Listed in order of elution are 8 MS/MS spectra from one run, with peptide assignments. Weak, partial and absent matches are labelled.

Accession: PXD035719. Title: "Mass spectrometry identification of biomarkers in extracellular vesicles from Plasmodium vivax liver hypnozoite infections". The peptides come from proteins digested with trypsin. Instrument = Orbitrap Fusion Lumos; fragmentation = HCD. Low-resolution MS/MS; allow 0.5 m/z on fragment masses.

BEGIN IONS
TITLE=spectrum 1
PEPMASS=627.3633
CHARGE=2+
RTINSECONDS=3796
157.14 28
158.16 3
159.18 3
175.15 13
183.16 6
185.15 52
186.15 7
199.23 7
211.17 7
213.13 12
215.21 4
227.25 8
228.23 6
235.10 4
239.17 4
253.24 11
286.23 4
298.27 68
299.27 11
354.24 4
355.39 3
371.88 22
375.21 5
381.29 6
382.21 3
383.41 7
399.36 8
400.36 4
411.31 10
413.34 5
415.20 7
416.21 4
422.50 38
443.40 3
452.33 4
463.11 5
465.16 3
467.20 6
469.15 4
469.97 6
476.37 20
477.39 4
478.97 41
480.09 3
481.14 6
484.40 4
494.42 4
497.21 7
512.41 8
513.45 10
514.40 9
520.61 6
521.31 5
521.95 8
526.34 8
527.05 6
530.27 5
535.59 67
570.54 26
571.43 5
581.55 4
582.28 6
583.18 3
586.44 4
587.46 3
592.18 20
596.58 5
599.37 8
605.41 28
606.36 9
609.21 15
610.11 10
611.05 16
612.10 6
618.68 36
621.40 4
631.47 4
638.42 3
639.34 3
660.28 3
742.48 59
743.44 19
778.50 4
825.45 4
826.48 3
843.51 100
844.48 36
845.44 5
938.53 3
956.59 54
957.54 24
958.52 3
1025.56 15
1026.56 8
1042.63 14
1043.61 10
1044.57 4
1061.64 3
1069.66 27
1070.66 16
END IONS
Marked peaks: 175.15 = y1, 375.21 = y3, 476.37 = y4, 605.41 = y5, 742.48 = y6, 371.88 = y6^2, 843.51 = y7, 422.50 = y7^2, 956.59 = y8, 478.97 = y8^2, 1069.66 = y9, 535.59 = y9^2, 592.18 = y10^2, 185.15 = b2, 298.27 = b3, 411.31 = b4, 512.41 = b5, 778.50 = b7, 825.45 = y7-H2O, 494.42 = b5-H2O, 631.47 = b6-H2O, 1061.64 = b10-H2O, 383.41 = a4, 157.14 = y1-H2O or a2, 618.68 = precursor-H2O^2, 477.39 = y4 13C, 606.36 = y5 13C, 743.44 = y6 13C, 844.48 = y7 13C, 957.54 = y8 13C, 1070.66 = y9 13C
Candidates, best first:
1. ALLLTHETSIR [99%]
Modified residues: none
Molecular formula: C55H96N16O17
Matched intensity: 66%
Cleavages seen: 9 of 10
Measured neutral mass: 1252.712 Da

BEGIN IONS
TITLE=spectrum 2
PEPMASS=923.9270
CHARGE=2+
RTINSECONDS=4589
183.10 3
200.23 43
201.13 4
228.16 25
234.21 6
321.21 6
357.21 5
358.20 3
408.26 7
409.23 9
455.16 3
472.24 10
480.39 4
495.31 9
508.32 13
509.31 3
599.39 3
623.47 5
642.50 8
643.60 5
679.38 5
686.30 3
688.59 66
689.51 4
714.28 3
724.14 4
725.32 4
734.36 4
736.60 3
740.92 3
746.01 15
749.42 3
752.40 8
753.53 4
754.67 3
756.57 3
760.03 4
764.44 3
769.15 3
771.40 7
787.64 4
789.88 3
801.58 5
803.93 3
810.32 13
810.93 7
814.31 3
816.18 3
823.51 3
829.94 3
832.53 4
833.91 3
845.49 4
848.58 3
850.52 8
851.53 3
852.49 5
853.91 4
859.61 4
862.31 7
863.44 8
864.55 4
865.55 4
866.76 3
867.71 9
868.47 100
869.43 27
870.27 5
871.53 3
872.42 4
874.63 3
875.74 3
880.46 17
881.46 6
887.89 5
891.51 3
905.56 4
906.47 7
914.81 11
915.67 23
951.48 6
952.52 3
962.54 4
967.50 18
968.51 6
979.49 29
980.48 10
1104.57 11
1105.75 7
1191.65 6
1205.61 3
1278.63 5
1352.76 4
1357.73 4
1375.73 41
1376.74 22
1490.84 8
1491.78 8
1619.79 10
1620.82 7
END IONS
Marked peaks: 234.21 = y2, 321.21 = y3, 408.26 = y4, 495.31 = y5, 642.50 = y6, 771.40 = y7, 868.47 = y8, 967.50 = y9, 1104.57 = y10, 1191.65 = y11, 1278.63 = y12, 1375.73 = y13, 688.59 = y13^2, 1490.84 = y14, 746.01 = y14^2, 1619.79 = y15, 810.32 = y15^2, 228.16 = b2, 357.21 = b3, 472.24 = b4, 880.46 = b8, 979.49 = b9, 1205.61 = b11, 1352.76 = b12, 850.52 = y8-H2O, 1357.73 = y13-H2O, 455.16 = b4-NH3, 725.32 = b7-H2O, 863.44 = b8-NH3, 962.54 = b9-NH3, 200.23 = a2, 852.49 = a8, 951.48 = a9, 914.81 = precursor-H2O^2, 864.55 = b8-NH3 13C, 869.43 = y8 13C, 881.46 = b8 13C, 968.51 = y9 13C, 980.48 = b9 13C, 1105.75 = y10 13C, 1376.74 = y13 13C, 1491.78 = y14 13C, 1620.82 = y15 13C
Candidates, best first:
1. NIEDPSSHVPEFSSSSK [99%]
Modified residues: none
Molecular formula: C78H119N21O31
Matched intensity: 71%
Cleavages seen: 14 of 16
Measured neutral mass: 1845.839 Da

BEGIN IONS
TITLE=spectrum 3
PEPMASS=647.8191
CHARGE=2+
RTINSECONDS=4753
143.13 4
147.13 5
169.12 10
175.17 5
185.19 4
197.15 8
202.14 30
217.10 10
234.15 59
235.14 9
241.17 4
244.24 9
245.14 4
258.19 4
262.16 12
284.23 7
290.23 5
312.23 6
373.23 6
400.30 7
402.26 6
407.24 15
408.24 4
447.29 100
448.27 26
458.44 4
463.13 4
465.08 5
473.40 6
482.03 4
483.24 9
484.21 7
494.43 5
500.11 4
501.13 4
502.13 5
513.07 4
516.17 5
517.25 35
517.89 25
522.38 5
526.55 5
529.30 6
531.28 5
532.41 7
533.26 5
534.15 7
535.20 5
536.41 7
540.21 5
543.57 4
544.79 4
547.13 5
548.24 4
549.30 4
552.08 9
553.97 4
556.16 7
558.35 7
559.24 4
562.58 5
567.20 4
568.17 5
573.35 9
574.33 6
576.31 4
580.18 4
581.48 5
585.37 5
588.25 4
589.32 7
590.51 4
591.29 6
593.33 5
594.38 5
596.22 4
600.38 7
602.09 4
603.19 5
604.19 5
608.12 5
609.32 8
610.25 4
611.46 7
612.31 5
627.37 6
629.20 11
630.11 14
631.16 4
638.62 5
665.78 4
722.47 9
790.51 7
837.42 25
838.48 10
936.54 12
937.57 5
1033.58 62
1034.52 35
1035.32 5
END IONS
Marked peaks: 147.13 = y1, 244.24 = y2, 407.24 = y3, 522.38 = y4, 609.32 = y5, 722.47 = y6, 837.42 = y7, 936.54 = y8, 1033.58 = y9, 517.25 = y9^2, 262.16 = b2, 573.35 = b5, 591.29 = y5-H2O, 234.15 = a2, 408.24 = y3 13C, 610.25 = y5 13C, 838.48 = y7 13C, 937.57 = y8 13C, 1034.52 = y9 13C
Candidates, best first:
1. NFPVDLSDYPK [99%]
Modified residues: none
Molecular formula: C60H87N13O19
Matched intensity: 35%
Cleavages seen: 9 of 10
Measured neutral mass: 1293.624 Da

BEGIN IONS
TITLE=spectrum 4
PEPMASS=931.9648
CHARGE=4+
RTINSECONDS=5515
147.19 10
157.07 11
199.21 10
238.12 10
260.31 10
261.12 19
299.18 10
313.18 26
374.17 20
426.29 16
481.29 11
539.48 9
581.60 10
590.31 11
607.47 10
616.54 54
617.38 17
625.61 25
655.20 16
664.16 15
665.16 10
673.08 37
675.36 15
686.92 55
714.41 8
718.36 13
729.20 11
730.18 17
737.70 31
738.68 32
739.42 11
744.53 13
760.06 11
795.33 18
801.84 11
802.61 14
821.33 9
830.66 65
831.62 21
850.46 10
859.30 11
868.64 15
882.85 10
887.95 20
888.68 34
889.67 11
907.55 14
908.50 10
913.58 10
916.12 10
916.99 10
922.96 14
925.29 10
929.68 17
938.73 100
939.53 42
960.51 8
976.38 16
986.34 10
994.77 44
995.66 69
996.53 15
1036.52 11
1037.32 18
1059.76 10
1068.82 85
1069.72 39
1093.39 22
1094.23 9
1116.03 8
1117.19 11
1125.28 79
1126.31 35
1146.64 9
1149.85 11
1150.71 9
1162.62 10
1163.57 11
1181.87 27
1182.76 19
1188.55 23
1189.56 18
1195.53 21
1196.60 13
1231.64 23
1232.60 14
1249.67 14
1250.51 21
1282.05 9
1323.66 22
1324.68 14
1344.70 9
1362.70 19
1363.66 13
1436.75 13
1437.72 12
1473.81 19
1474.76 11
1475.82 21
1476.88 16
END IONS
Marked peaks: 147.19 = y1, 260.31 = y2, 744.53 = y6, 960.51 = y8, 1146.64 = y10, 1473.81 = y13, 737.70 = y13^2, 830.66 = y15^2, 938.73 = y17^2, 994.77 = y18^2, 1068.82 = y19^2, 1125.28 = y20^2, 1181.87 = y21^2, 481.29 = b5, 907.55 = b9, 1162.62 = b12, 1249.67 = b13, 1362.70 = b14, 1475.82 = b15, 738.68 = b15^2, 868.64 = b17^2, 925.29 = b18^2, 976.38 = b10-H2O, 1231.64 = b13-H2O, 1344.70 = b14-H2O, 908.50 = b9 13C, 1232.60 = b13-H2O 13C, 1363.66 = b14 13C, 1474.76 = y13 13C, 1476.88 = b15 13C
Candidates, best first:
1. AQGSHPELSSPASILIM(+15.99)LTDGEPTEGETDRSQILK selected as M+1 [98%]
Modified residues: oxidation on M17
Molecular formula: C157H259N43O59S
Matched intensity: 38%
Cleavages seen: 16 of 34
Measured neutral mass: 3723.830 Da (M+1 peak)

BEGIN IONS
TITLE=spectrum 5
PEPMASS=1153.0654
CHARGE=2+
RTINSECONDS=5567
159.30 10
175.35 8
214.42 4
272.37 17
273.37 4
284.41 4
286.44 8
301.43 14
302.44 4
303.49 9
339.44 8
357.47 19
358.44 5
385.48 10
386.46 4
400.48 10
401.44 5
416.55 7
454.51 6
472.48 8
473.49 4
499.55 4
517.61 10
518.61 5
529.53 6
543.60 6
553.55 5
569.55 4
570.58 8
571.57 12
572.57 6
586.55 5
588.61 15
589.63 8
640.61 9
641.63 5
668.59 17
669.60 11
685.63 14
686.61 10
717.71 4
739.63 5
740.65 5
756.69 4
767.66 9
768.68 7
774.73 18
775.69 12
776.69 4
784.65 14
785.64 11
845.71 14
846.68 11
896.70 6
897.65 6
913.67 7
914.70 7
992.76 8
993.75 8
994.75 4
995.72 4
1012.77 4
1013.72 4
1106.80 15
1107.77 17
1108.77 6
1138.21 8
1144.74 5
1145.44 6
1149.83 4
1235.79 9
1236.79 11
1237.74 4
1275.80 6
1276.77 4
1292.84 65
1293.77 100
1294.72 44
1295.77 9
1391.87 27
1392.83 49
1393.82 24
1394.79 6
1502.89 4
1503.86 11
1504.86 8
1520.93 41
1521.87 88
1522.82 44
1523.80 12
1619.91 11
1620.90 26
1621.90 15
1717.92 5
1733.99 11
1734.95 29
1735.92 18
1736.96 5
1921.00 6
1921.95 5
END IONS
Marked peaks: 175.35 = y1, 303.49 = y2, 416.55 = y3, 517.61 = y4, 588.61 = y5, 717.71 = y6, 774.73 = y7, 845.71 = y8, 992.76 = y9, 1107.77 = y10, 1236.79 = y11, 1293.77 = y12, 1392.83 = y13, 1521.87 = y14, 1620.90 = y15, 1734.95 = y16, 1921.00 = y17, 272.37 = b3, 385.48 = b4, 571.57 = b5, 685.63 = b6, 784.65 = b7, 913.67 = b8, 1012.77 = b9, 286.44 = y2-NH3, 499.55 = y4-H2O, 570.58 = y5-H2O, 1275.80 = y12-H2O, 553.55 = b5-H2O, 668.59 = b6-NH3, 767.66 = b7-NH3, 896.70 = b8-NH3, 357.47 = a4, 543.60 = a5, 1503.86 = y14-H2O or a14, 159.30 = immonium W, 589.63 = y5 13C, 1108.77 = y10 13C, 1237.74 = y11 13C, 1294.72 = y12 13C, 1393.82 = y13 13C, 1522.82 = y14 13C, 1621.90 = y15 13C, 1735.92 = y16 13C, 1921.95 = y17 13C
Candidates, best first:
1. VDGIWNVEVGEN(+0.98)FAGEATLQR [55%]
2. VDGIWNVEVGENFAGEATLQR selected as M+1 [30%]
3. none of these [15%]
Deamidation and a 13C precursor both add about 1 Da.
Measured neutral mass: 2304.116 Da

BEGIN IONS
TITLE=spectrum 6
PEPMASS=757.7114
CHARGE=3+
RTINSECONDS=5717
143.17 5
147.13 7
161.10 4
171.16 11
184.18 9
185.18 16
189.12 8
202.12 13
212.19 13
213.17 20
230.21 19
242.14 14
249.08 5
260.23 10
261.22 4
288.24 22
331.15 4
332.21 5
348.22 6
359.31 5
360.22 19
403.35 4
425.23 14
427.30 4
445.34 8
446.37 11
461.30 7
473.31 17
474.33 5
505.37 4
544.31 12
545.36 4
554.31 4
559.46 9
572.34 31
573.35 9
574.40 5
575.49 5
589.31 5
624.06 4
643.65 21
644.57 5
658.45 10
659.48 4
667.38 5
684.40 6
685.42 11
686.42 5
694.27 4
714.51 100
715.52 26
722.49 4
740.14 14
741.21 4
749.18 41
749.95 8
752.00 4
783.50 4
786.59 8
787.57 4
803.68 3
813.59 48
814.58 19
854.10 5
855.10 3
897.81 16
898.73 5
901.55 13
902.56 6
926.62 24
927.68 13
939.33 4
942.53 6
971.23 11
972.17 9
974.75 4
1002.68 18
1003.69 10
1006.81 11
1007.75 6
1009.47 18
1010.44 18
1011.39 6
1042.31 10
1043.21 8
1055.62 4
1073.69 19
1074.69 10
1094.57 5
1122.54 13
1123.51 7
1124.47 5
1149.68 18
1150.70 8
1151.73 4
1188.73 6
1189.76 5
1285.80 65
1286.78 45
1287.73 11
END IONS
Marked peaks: no ion series assigned
Candidates, best first: not identified
Measured neutral mass: 2270.112 Da

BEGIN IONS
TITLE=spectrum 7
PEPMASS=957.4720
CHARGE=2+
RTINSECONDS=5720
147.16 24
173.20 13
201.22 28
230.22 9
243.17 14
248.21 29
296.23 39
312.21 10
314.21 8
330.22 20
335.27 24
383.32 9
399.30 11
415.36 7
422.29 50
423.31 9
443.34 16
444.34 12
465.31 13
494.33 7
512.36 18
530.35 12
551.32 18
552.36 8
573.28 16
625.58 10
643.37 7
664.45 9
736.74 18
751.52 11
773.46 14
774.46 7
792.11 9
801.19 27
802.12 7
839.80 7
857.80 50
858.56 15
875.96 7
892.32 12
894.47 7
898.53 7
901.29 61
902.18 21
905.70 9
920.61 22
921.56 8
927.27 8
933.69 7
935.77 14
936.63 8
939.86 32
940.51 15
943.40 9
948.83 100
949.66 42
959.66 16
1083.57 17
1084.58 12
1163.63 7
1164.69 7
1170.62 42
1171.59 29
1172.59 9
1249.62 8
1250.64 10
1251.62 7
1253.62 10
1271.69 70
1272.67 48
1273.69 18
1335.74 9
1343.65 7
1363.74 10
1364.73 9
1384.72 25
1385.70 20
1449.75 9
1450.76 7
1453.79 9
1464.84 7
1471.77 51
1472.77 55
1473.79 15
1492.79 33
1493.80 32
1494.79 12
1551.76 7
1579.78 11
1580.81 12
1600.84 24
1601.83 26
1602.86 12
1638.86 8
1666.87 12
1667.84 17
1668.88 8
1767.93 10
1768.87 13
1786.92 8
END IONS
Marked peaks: no ion series assigned
Candidates, best first: unidentified
Measured neutral mass: 1912.929 Da

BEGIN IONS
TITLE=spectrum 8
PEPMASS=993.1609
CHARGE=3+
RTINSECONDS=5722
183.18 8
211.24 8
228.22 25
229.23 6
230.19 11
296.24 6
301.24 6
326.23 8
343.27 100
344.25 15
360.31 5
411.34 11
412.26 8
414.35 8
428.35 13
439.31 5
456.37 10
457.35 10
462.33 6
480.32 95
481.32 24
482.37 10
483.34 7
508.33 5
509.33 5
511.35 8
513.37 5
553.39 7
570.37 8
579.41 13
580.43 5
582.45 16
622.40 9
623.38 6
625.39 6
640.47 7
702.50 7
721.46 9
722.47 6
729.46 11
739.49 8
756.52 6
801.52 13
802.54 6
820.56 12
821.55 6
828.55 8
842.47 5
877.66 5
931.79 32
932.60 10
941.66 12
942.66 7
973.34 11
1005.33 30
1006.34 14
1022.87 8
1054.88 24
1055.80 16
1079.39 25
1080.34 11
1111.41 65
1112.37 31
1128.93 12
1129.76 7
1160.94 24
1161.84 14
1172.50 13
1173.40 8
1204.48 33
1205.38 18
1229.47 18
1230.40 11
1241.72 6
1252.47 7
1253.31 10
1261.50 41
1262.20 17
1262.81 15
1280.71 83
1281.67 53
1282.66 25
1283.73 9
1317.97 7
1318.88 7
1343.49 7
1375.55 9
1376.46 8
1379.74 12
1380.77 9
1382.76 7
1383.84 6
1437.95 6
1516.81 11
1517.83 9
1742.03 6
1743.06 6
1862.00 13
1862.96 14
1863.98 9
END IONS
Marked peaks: 296.24 = y2, 480.32 = y4, 579.41 = y5, 820.56 = y7, 1280.71 = y11, 1379.74 = y12, 1516.81 = y13, 1862.00 = y16, 931.79 = y16^2, 1005.33 = y17^2, 1054.88 = y18^2, 1111.41 = y19^2, 1160.94 = y20^2, 1204.48 = y21^2, 1261.50 = y22^2, 1317.97 = y23^2, 1375.55 = y24^2, 228.22 = b2, 343.27 = b3, 456.37 = b4, 570.37 = b5, 756.52 = b7, 1079.39 = b19^2, 462.33 = y4-H2O, 1262.81 = y11-H2O, 211.24 = b2-NH3, 326.23 = b3-NH3, 439.31 = b4-NH3, 553.39 = b5-NH3, 640.47 = b6-NH3, 739.49 = b7-NH3, 428.35 = a4, 481.32 = y4 13C, 580.43 = y5 13C, 821.55 = y7 13C, 1281.67 = y11 13C, 1380.77 = y12 13C, 1517.83 = y13 13C, 1862.96 = y16 13C
Candidates, best first:
1. LNDLNSVLVM[+15.9949]PTFHVPFTDLQVPSC[+45.9877]K selected as M+1 [70%]
2. LNDLNSVLVM[+15.9949]PTFHVPFTDLQ[+0.9840]VPSC[+45.9877]K [15%]
Deamidation and a 13C precursor both add about 1 Da.
Measured neutral mass: 2976.461 Da (M+1 peak)